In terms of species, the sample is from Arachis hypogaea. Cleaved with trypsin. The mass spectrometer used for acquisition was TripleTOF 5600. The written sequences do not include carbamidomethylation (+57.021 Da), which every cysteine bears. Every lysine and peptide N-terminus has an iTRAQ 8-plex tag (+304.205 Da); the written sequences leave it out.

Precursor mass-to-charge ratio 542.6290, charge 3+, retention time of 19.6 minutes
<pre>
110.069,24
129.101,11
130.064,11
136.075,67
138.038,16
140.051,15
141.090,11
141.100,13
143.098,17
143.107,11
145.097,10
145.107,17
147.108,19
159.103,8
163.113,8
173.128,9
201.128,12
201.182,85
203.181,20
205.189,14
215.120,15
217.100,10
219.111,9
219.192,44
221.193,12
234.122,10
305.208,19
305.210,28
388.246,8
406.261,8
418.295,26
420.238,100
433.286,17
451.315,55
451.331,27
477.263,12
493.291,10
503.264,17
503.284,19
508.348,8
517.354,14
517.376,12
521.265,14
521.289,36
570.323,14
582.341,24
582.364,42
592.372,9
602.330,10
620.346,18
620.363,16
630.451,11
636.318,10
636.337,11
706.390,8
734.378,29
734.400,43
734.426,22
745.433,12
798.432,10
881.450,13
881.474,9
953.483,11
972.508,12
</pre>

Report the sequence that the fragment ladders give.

The precursor is at m/z 542.6290, its charge is 3+, and its neutral mass is 1624.865 Da.

We read the y series from the C-terminus, starting from water plus a proton (19.018):
y1 451.315: +432.297 = K(+304.21)
y2 582.364: +131.049 = M
y3 745.433: +163.069 = Y
Subtracting the last y ion from MH+: 880.44 = an open gap

b series, N-terminal residue first, counted from a proton (1.007):
b1 420.238: +419.231 = D with the terminal +304.21
b2 521.289: +101.051 = T
b3 620.363: +99.074 = V
b4 734.400: +114.037 = N
b5 881.474: +147.074 = F
From the end of the b ladder to the whole peptide (MH+, less water): 726.39 = an open gap

So the match is DTVNFYMK, and its mass works out to 1624.874 Da.

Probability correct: 99%
Annotated peaks:
451.315  y1 +K
582.364  y2 +M
745.433  y3 +Y
420.238  b1 +D
521.289  b2 +T
620.363  b3 +V
734.400  b4 +N
881.474  b5 +F
503.284  b2-H2O
493.291  a2
592.372  a3
136.075  Y immonium